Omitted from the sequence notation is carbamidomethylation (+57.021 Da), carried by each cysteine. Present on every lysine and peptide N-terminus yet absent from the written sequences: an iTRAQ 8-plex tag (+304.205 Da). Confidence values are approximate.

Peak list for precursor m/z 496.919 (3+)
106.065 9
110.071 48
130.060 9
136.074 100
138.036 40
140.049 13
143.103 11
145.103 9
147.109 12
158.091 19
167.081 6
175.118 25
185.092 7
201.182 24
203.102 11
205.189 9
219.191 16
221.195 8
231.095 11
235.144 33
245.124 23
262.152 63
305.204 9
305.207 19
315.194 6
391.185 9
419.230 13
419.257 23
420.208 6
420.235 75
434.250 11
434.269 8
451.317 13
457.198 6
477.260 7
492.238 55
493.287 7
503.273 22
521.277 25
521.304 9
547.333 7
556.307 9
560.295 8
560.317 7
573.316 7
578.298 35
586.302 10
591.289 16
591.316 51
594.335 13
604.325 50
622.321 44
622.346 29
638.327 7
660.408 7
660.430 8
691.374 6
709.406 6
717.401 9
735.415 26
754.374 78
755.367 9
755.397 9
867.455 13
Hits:
1) DTTIYVTESR 99%
Calculated mass: 1487.7774 Da
Measured neutral mass: 1487.735 Da
Residues whose order the peaks leave open: T7-E8
Fragment matches: 136.074 is imm Y, 754.374 is y6, 420.235 is b1, 262.152 is y2, 492.238 is y4, 591.316 is y5, 604.325 is b3-H2O, 622.346 is b3, 735.415 is b4, 521.277 is b2, 175.118 is y1, 245.124 is y2-NH3, 503.273 is b2-H2O, 158.091 is y1-NH3, 867.455 is y7, 594.335 is a3, 231.095 is int. TE, 203.102 is int. TT, 717.401 is b4-H2O, 493.287 is a2, 185.092 is int. TT-H2O

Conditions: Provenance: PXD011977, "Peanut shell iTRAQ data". Derived from Arachis hypogaea. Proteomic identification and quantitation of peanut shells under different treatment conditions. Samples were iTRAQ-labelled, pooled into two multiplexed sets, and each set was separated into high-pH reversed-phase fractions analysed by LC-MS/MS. Conditions of this sample: run type: fraction series; material: shell; extract: high-pH reversed-phase peptide fraction; itraq channels: mixed treatment conditions. The proteins had been digested by trypsin. MS/MS acquired on TripleTOF 5600.